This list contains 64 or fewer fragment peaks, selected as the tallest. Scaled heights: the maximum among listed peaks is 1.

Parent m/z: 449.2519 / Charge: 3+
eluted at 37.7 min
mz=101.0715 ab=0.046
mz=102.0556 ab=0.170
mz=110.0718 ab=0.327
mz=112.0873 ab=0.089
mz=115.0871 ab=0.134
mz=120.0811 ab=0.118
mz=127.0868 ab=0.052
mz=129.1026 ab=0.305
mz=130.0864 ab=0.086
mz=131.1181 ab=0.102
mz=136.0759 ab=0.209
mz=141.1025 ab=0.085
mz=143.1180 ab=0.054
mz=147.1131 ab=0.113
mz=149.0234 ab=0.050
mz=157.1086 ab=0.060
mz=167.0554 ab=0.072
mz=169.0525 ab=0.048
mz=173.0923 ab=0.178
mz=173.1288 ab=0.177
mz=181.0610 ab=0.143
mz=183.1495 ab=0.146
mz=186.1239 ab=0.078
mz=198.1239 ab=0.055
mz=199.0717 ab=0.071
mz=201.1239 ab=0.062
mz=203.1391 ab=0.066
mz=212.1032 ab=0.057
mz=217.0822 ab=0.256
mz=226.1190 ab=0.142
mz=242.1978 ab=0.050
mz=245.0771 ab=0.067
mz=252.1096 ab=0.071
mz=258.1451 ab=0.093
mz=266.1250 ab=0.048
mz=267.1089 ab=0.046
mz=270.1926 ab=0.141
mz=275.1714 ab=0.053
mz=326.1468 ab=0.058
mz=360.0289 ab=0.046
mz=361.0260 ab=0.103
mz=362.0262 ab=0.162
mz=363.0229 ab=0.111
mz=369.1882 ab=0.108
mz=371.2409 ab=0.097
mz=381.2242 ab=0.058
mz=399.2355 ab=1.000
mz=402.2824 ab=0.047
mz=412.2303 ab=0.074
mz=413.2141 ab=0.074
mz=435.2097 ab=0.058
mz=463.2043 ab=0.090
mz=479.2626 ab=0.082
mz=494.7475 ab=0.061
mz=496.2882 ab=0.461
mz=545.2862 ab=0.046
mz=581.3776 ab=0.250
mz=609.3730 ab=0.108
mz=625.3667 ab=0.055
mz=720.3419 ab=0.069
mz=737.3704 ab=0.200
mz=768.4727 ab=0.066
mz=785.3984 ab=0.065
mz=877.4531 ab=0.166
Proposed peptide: RIEPIPNNHQK
Match confidence: 99%
PTMs: none
Precursor mass error: +5.7 ppm
Bonds covered: 7 of 10
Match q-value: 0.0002
Organism: Equus caballus
Observed mass: 1344.734 Da
Stretches of unproven order: R1-I2, P6-N8
Ion assignments:
- 101.0715: imm(Q)
- 102.0556: imm(E)
- 110.0718: imm(H)
- 112.0873: imm(R-NH3)
- 127.0868: b2-NH3^2
- 129.1026: y1-H2O
- 130.0864: y1-NH3
- 147.1131: y1
- 212.1032: int. PN
- 242.1978: a2
- 252.1096: int. NH
- 258.1451: y2-NH3
- 266.1250: int. HQ
- 270.1926: b2
- 275.1714: y2
- 326.1468: int. PNN
- 369.1882: y6^2
- 371.2409: a3
- 381.2242: b3-H2O
- 399.2355: b3
- 412.2303: y3
- 463.2043: int. PNNH
- 479.2626: b4-NH3
- 496.2882: b4
- 581.3776: a5
- 609.3730: b5
- 720.3419: y6-NH3
- 737.3704: y6

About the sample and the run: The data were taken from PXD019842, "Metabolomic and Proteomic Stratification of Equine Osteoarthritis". The sample was prepared from Equus caballus. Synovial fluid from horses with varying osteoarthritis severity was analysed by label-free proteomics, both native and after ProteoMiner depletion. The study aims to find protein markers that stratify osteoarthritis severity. Proteolytic enzyme: trypsin. MS/MS acquired on Q Exactive.